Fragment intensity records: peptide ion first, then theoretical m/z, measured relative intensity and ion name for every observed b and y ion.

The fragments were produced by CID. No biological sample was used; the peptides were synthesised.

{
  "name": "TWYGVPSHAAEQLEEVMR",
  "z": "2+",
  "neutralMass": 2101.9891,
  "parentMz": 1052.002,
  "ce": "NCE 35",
  "peak_list": [[405.228,10,"y3+"],[508.219,30,"b4+"],[534.270,30,"y4+"],[607.287,40,"b5+"],[656.819,20,"y11++"],[663.313,20,"y5+"],[700.335,10,"y12++"],[748.862,210,"y13++"],[776.397,20,"y6+"],[798.396,40,"y14++"],[826.907,50,"y15++"],[849.892,20,"b15++"],[899.426,20,"b16++"],[904.456,40,"y7+"],[908.438,170,"y16++"],[928.431,30,"b8+"],[999.468,50,"b9+"],[1001.478,10,"y17++"],[1033.498,140,"y8+"],[1070.505,10,"b10+"],[1104.535,110,"y9+"],[1175.573,130,"y10+"],[1199.548,20,"b11+"],[1312.631,40,"y11+"],[1399.663,40,"y12+"],[1496.716,1000,"y13+"],[1569.733,20,"b14+"],[1595.785,20,"y14+"],[1652.806,40,"y15+"],[1698.776,20,"b15+"],[1797.844,10,"b16+"],[1815.869,10,"y16+"],[1928.885,20,"b17+"]]
}

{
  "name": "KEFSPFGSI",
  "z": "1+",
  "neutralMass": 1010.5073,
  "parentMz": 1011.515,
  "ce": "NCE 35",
  "peak_list": [[405.213,50,"b3+"],[423.224,40,"y4+"],[492.245,220,"b4+"],[520.277,1000,"y5+"],[589.298,130,"b5+"],[607.309,360,"y6+"],[736.366,340,"b6+"],[754.377,100,"y7+"],[793.388,310,"b7+"],[880.420,700,"b8+"],[883.420,50,"y8+"]]
}

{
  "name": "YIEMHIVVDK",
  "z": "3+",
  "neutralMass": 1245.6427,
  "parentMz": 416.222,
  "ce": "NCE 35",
  "peak_list": [[147.113,10,"y1+"],[277.155,140,"b2+"],[287.184,10,"y5++"],[337.652,20,"b5++"],[355.713,60,"y6++"],[361.208,20,"y3+"],[394.194,30,"b6++"],[406.197,20,"b3+"],[421.234,10,"y7++"],[443.728,10,"b7++"],[460.277,50,"y4+"],[485.755,1000,"y8++"],[493.262,10,"b8++"],[542.297,300,"y9++"],[550.776,20,"b9++"],[573.361,40,"y5+"],[674.297,20,"b5+"],[710.420,60,"y6+"]]
}

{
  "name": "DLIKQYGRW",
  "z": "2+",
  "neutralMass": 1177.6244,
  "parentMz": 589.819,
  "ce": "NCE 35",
  "peak_list": [[205.097,30,"y1+"],[229.118,180,"b2+"],[342.202,80,"b3+"],[361.198,50,"y2+"],[409.724,10,"b7++"],[418.220,120,"y3+"],[419.222,310,"y6++"],[470.297,30,"b4+"],[475.764,300,"y7++"],[487.775,260,"b8++"],[532.306,260,"y8++"],[581.283,1000,"y4+"],[598.356,50,"b5+"],[709.342,580,"y5+"],[761.419,130,"b6+"],[837.437,350,"y6+"],[950.521,40,"y7+"],[974.542,20,"b8+"]]
}

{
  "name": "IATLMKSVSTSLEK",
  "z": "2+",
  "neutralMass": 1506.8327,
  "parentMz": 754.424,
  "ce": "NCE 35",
  "peak_list": [[276.155,30,"y2+"],[286.176,70,"b3+"],[389.239,40,"y3+"],[399.260,70,"b4+"],[466.268,30,"b9++"],[476.271,60,"y4+"],[489.777,50,"y9++"],[516.792,20,"b10++"],[530.301,70,"b5+"],[555.297,30,"y10++"],[560.308,30,"b11++"],[577.319,60,"y5+"],[611.839,130,"y11++"],[616.850,20,"b12++"],[658.396,50,"b6+"],[662.363,470,"y12++"],[664.351,180,"y6+"],[681.371,50,"b13++"],[697.882,260,"y13++"],[745.428,1000,"b7+"],[763.420,90,"y7+"],[844.496,30,"b8+"],[850.452,670,"y8+"],[931.528,40,"b9+"],[978.547,430,"y9+"],[1032.576,40,"b10+"],[1109.587,360,"y10+"],[1119.608,40,"b11+"],[1222.671,60,"y11+"],[1232.692,50,"b12+"],[1323.719,40,"y12+"],[1361.734,90,"b13+"]]
}

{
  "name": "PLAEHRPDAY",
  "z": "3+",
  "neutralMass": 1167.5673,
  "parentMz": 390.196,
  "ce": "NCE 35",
  "peak_list": [[182.081,190,"y1+"],[211.144,30,"b2+"],[253.118,50,"y2+"],[274.645,30,"b5++"],[352.696,150,"b6++"],[379.683,30,"y6++"],[411.224,20,"b4+"],[458.735,350,"b8++"],[465.198,70,"y4+"],[479.723,210,"y8++"],[494.254,1000,"b9++"],[536.265,130,"y9++"],[621.299,30,"y5+"]]
}

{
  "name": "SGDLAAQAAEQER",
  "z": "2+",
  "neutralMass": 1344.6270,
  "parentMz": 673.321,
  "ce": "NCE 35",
  "peak_list": [[260.088,150,"b3+"],[304.162,190,"y2+"],[373.172,110,"b4+"],[416.201,60,"y7++"],[432.220,400,"y3+"],[444.209,390,"b5+"],[487.239,40,"y9++"],[515.246,380,"b6+"],[543.781,90,"y10++"],[561.263,670,"y4+"],[601.294,40,"y11++"],[629.805,20,"y12++"],[632.300,900,"y5+"],[643.305,380,"b7+"],[703.337,850,"y6+"],[714.342,430,"b8+"],[785.379,420,"b9+"],[831.396,740,"y7+"],[902.433,1000,"y8+"],[914.421,290,"b10+"],[973.470,420,"y9+"],[1042.480,180,"b11+"],[1086.554,20,"y10+"],[1171.523,230,"b12+"]]
}

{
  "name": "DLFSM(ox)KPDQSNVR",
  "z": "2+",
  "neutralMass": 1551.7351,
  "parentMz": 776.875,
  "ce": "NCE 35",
  "peak_list": [[376.187,30,"b3+"],[463.219,30,"b4+"],[475.262,61,"y4+"],[545.769,61,"y9++"],[589.285,182,"y10++"],[603.321,455,"y5+"],[610.254,61,"b5+"],[662.819,212,"y11++"],[689.819,30,"b12++"],[719.361,364,"y12++"],[738.349,61,"b6+"],[815.401,1000,"y7+"],[943.496,212,"y8+"],[950.429,273,"b8+"],[1078.487,30,"b9+"],[1090.531,30,"y9+"],[1177.563,61,"y10+"]]
}

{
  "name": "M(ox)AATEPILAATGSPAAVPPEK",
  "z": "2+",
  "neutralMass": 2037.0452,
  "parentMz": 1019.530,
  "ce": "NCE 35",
  "peak_list": [[373.208,40,"y3+"],[470.261,750,"y4+"],[520.207,60,"b5+"],[569.329,40,"y5+"],[640.366,20,"y6+"],[730.344,30,"b7+"],[759.930,20,"y16++"],[808.456,180,"y8+"],[843.428,80,"b8+"],[895.488,110,"y9+"],[914.465,140,"b9+"],[952.510,270,"y10+"],[985.502,80,"b10+"],[1053.557,220,"y11+"],[1086.550,90,"b11+"],[1124.595,270,"y12+"],[1143.571,50,"b12+"],[1195.632,250,"y13+"],[1230.604,120,"b13+"],[1308.716,120,"y14+"],[1398.693,20,"b15+"],[1421.800,10,"y15+"],[1469.730,50,"b16+"],[1518.853,490,"y16+"],[1568.799,1000,"b17+"],[1647.895,30,"y17+"],[1748.943,30,"y18+"]]
}